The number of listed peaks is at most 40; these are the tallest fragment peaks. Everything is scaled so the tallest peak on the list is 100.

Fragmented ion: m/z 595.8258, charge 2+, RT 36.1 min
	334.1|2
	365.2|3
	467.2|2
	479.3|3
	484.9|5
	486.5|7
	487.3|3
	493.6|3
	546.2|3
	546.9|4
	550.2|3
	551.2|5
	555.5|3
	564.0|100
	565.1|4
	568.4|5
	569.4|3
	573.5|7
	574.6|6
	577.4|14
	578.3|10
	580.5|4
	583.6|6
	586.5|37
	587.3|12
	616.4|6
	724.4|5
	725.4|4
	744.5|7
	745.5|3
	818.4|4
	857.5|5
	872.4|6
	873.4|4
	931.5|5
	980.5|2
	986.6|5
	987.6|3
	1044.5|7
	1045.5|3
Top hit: GM(ox)ELKNELLK
Probability correct: 99%
Modifications: oxidation on M2
Explained intensity: 26%
Bonds covered: 7 of 9
Source protein: Threonine--tRNA ligase (thrS, Q189B8)
Order taken from the database: G1-M2, N6-E7
Assignments: 616.4 [y5] | 744.5 [y6] | 857.5 [y7] | 986.6 [y8] | 334.1 [b3] | 818.4 [b7] | 931.5 [b8] | 1044.5 [b9] | 586.5 [precursor-H2O 2+] | 745.5 [y6 iso1] | 987.6 [y8 iso1] | 1045.5 [b9 iso1]

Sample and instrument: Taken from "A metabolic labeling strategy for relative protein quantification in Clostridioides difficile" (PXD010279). The sample originates from Clostridioides difficile 630. Enzymatic digestion was performed using trypsin. Measured on LTQ Orbitrap Velos (CID). Fragments were measured at unit resolution, so match them within 0.5 m/z.